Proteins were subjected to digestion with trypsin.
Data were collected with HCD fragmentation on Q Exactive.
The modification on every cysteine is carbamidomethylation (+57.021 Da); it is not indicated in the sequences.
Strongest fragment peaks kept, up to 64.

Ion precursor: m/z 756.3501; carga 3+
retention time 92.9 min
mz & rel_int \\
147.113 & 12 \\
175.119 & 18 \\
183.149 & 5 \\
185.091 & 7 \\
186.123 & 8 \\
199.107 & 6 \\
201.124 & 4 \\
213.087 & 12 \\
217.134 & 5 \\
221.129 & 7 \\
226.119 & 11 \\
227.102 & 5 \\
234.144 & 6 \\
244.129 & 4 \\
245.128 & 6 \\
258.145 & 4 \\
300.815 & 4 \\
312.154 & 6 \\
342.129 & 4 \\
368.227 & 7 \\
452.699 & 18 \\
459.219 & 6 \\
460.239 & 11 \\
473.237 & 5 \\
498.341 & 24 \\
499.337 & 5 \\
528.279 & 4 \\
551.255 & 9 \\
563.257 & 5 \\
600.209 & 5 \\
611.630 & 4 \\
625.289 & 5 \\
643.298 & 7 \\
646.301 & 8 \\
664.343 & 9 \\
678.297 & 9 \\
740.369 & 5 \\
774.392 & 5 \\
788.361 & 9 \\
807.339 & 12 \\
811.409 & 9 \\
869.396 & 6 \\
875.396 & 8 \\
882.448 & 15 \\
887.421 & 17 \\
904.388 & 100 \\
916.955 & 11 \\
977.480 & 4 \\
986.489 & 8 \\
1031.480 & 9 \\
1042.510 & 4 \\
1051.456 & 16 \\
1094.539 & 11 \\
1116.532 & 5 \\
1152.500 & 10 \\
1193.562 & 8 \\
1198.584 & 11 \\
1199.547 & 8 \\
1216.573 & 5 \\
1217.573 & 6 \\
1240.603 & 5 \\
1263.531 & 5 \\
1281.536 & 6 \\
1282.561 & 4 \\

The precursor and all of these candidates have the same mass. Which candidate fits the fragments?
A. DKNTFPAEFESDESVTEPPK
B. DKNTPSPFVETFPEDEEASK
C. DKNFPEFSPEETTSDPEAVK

B, i.e. DKNTPSPFVETFPEDEEASK.

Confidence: high, 99%
Ion assignments: 147.113 (y1) | 185.091 (int. PS) | 199.107 (int. TP) | 217.134 (int. PF-CO) | 226.119 (b2-H2O) | 227.102 (b2-NH3) | 234.144 (y2) | 244.129 (b2) | 245.128 (int. PF) | 342.129 (int. PED) | 452.699 (y8²⁺) | 459.219 (b4) | 473.237 (int. PFVE) | 528.279 (int. PSPFV) | 563.257 (y5) | 600.209 (int. PEDEE) | 625.289 (b6-H2O) | 643.298 (b6) | 678.297 (y6) | 740.369 (b7) | 807.339 (y7) | 887.421 (b8) | 904.388 (y8) | 986.489 (b9) | 1051.456 (y9) | 1152.500 (y10) | 1198.584 (b11-H2O) | 1199.547 (b11-NH3) | 1216.573 (b11) | 1217.573 (b11 M+1) | 1263.531 (y11-H2O) | 1281.536 (y11)
Looks chimeric with: GGAEVHIFAPDVPQMHVIDHTKGEPSEK [z=4] - 460.239 (y4) | 551.255 (b6) | 646.301 (y6) | 664.343 (b7) | 811.409 (b8) | 882.448 (b9)